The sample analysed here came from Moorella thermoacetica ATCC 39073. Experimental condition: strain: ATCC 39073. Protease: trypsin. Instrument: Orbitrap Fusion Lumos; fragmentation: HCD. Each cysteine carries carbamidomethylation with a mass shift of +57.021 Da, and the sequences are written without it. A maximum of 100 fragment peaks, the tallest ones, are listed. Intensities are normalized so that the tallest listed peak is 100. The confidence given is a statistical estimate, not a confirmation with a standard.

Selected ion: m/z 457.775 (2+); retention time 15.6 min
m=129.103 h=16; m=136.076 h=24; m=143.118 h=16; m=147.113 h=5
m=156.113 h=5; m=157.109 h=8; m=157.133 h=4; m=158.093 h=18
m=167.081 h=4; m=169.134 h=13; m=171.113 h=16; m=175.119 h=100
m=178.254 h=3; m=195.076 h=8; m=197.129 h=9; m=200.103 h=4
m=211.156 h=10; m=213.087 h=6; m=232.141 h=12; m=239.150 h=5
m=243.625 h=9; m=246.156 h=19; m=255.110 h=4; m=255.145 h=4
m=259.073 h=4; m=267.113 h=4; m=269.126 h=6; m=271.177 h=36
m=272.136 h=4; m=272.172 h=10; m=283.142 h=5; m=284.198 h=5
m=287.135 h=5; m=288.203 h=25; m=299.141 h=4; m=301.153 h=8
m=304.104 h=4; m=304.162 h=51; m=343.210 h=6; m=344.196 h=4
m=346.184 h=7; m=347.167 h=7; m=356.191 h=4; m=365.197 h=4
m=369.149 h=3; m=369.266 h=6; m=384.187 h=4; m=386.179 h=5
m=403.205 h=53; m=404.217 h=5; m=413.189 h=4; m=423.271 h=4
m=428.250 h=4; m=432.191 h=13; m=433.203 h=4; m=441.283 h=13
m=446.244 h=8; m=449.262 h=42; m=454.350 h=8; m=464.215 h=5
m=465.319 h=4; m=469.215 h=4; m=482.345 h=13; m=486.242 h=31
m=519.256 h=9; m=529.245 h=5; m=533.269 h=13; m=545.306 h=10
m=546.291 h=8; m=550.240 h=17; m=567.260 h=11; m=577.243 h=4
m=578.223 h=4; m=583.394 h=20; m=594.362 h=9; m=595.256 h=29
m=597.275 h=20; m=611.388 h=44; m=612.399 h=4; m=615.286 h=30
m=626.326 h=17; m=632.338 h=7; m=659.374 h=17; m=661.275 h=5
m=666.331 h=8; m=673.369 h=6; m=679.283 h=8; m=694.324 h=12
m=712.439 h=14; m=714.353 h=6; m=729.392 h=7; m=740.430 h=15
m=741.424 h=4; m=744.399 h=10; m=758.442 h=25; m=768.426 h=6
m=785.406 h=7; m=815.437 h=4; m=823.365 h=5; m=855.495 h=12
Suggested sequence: RVILEER [99%]
Modified residues: none | Molecular formula: C39H71N13O12 | Matched intensity: 34% | Stretches of unproven order: none
Peak identities: 175.12 y1, 304.16 y2, 433.20 y3, 546.29 y4, 659.37 y5, 758.44 y6, 482.35 b4, 611.39 b5, 740.43 b6, 157.11 y1-H2O, 158.09 y1-NH3, 287.14 y2-NH3, 239.15 b2-NH3, 465.32 b4-NH3, 594.36 b5-NH3, 454.35 a4, 583.39 a5, 712.44 a6, 449.26 precursor-NH3(2+)
Another precursor seems to contribute: KGDMYVEM[+15.9949]GGNR/3 at m/z 458.20, with 301.15 b3, 346.18 y3, 403.21 y4, 432.19 b4, 550.24 y5, 595.26 b5, 679.28 y6, 694.32 b6, 823.37 b7